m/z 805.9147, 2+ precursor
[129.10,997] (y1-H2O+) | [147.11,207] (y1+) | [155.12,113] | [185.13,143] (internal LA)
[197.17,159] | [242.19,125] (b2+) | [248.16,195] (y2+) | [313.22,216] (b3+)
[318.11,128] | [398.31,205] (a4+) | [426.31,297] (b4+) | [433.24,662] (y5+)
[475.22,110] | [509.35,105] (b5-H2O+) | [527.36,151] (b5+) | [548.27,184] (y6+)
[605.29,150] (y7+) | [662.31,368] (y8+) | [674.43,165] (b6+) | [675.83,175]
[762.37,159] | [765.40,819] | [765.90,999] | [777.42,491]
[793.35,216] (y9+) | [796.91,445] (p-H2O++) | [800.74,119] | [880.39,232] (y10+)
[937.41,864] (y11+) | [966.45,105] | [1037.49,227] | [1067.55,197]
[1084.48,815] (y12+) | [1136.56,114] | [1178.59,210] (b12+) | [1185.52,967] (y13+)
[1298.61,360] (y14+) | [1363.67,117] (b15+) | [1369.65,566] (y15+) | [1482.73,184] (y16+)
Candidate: KLALTFGSMGGN(deam)GGATK
Estimated probability: 99%
Modified residues: deamidation on N12 | Formula: C69H115N19O23S | Calculated mass: 1609.8134 Da | Precursor error: +0.9 ppm | Bond coverage: 14 of 16 | Organism: Methanococcus maripaludis | Neutral mass: 1609.815 Da | Residues the ladder does not order: G13-A15

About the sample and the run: The study's record names Nitratidesulfovibrio vulgaris str. Hildenborough and Methanococcus maripaludis S2. Recorded for this sample: treatment: monoculture; material: whole cells; medium: CCMA medium, anaerobic, 37 °C; time: stationary phase. The protease here was trypsin. Instrument: Orbitrap Exploris 480 (fragmentation by HCD).